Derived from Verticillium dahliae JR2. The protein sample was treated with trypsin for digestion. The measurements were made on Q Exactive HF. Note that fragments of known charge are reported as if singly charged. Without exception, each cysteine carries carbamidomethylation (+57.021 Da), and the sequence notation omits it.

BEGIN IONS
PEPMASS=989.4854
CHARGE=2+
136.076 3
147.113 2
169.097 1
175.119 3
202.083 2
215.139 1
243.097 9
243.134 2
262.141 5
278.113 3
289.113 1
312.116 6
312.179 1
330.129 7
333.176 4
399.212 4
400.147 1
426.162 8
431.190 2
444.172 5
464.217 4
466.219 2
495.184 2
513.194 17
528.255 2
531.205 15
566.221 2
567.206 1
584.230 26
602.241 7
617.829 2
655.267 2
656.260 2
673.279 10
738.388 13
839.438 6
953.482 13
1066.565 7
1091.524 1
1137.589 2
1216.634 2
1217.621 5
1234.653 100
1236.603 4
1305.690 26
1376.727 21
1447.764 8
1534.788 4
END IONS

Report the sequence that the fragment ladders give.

In neutral form, the 2+ precursor at m/z 989.4854 has a mass of 1976.956 Da.

From the C-terminus, the y series, with water plus one proton (19.018) as its origin:
y1 175.119: +156.101 = R
y2 312.179: +137.060 = H
y3 399.212: +87.033 = S
y4 528.255: +129.043 = E
y6 738.388: +210.133 = a gap consistent with L/I + P
y7 839.438: +101.050 = T
y8 953.482: +114.044 = N
y9 1066.565: +113.083 = L/I
y10 1137.589: +71.024 = A
y11 1234.653: +97.064 = P
y12 1305.690: +71.037 = A
y13 1376.727: +71.037 = A
y14 1447.764: +71.037 = A
y15 1534.788: +87.024 = S
From the end of the y ladder to the whole peptide (MH+): 443.18 = unidentified residues

The b ions, taken from the N-terminus, build up from a proton (1.007):
b2 243.097: +242.090 = a gap consistent with N + Q
b3 330.129: +87.032 = S
b4 444.172: +114.043 = N
b5 531.205: +87.033 = S
b6 602.241: +71.036 = A
b7 673.279: +71.038 = A

These singly charged ions give only part of the sequence: [gap 242.090]SNSAAAPALNT[gap 210.133]ESHR. L is written for L/I.

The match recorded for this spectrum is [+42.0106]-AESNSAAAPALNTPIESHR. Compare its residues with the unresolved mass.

242.090: [+42.0106]-AE, 242.090 by calculation
210.133: PI, 210.137 by calculation
Its calculated mass is 1976.955 Da, and the precursor gives 1976.956.

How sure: 99%
Annotation: 169.097 int. AP | 175.119 y(1) | 202.083 int. SN | 215.139 int. IE-CO | 243.097 b(2) | 243.134 int. IE | 289.113 int. SNS | 312.116 b(3)-H2O | 312.179 y(2) | 330.129 b(3) | 399.212 y(3) | 426.162 b(4)-H2O | 444.172 b(4) | 513.194 b(5)-H2O | 528.255 y(4) | 531.205 b(5) | 584.230 b(6)-H2O | 602.241 b(6) | 617.829 y(11)^2+ | 655.267 b(7)-H2O | 656.260 b(7)-NH3 | 673.279 b(7) | 738.388 y(6) | 839.438 y(7) | 953.482 y(8) | 1066.565 y(9) | 1137.589 y(10) | 1216.634 y(11)-H2O | 1217.621 y(11)-NH3 | 1234.653 y(11) | 1305.690 y(12) | 1376.727 y(13) | 1447.764 y(14) | 1534.788 y(15)